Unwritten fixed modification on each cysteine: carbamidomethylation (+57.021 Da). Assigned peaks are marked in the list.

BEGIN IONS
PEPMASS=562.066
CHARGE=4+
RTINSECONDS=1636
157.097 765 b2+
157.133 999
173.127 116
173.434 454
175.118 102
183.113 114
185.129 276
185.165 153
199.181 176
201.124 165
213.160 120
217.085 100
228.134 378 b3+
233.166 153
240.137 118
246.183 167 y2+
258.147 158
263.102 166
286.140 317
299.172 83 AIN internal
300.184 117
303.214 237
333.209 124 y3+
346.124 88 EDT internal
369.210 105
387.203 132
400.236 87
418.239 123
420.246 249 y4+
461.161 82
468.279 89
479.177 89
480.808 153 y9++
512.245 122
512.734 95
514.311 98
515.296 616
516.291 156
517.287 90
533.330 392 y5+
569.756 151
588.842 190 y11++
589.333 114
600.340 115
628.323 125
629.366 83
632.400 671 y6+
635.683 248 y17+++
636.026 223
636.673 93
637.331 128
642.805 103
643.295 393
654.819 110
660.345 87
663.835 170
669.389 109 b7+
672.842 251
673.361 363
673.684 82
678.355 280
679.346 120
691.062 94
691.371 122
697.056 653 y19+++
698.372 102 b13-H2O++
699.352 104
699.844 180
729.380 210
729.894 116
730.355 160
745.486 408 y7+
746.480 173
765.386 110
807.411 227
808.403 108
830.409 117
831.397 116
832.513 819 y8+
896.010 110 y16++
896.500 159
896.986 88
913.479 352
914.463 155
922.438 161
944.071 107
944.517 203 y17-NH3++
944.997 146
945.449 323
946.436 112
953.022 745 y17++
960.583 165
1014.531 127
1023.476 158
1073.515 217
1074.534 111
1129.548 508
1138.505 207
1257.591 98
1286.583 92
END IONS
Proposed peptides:
  GVAINTLREDTDKSIVLSSVK - 0.50
  GVAINTLREDTDKSIVISSVK - 0.50
Leucine and isoleucine cannot be told apart here.
Precursor neutral mass: 2244.235 Da

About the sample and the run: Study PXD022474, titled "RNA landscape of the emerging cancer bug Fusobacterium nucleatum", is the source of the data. The biological material was derived from Fusobacterium nucleatum subsp. nucleatum ATCC 23726. Experimental condition: strain: ATCC 23726. The enzyme used for digestion was trypsin. Setup: Orbitrap Fusion, HCD.